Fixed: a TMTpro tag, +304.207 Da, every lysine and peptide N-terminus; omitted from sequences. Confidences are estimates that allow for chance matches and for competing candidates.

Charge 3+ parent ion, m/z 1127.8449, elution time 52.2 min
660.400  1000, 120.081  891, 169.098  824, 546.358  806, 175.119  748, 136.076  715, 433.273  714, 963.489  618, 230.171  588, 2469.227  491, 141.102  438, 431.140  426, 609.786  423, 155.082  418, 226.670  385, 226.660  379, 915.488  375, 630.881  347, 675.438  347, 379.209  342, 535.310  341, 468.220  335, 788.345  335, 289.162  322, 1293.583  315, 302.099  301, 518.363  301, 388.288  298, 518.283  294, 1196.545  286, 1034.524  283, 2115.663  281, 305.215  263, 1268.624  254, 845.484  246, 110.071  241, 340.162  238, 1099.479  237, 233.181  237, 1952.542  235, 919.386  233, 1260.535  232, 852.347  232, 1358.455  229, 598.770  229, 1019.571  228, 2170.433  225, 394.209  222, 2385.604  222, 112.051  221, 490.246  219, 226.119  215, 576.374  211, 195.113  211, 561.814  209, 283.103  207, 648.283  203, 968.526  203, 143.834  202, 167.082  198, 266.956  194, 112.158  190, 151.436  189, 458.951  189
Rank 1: GAINMGDAFSPAPAGNQGPPPM[+15.9949]MGM[+15.9949]NMNNR
Reliability: doubtful, 35%
Also possible: GAINMGDAFSPAPAGNQGPPPMM[+15.9949]GM[+15.9949]NMNNR - doubtful, 35%; GAINMGDAFSPAPAGNQGPPPMM[+15.9949]GMNM[+15.9949]NNR - doubtful, 5%; GAINMGDAFSPAPAGNQGPPPM[+15.9949]MGMNM[+15.9949]NNR - doubtful, 5%
Too few site-determining ions to place the modification firmly.
From protein: Paraspeckle component 1 (PSPC1, Q8WXF1)
Explained peaks, assuming the first:
660.400 b4
120.081 imm. F
546.358 b3
175.119 y1
433.273 b2
963.489 b7
468.220 internal-PAGNQ
788.345 y7-CH4SO
289.162 y2
518.363 a3
1034.524 b8
305.215 whole tag
1268.624 b10
340.162 internal-PAGN
919.386 y8-CH4SO
1260.535 y11-CH4SO
852.347 y7
394.209 internal-PAPAG
226.119 internal-PAG
648.283 y5

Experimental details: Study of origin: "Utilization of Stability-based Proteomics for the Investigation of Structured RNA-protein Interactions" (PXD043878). Species: Homo sapiens. The sample: strain: LNCaP; material: nuclear lysate. Digested with trypsin. Mass spectrometer: Orbitrap Exploris 480. Fragmentation method: HCD.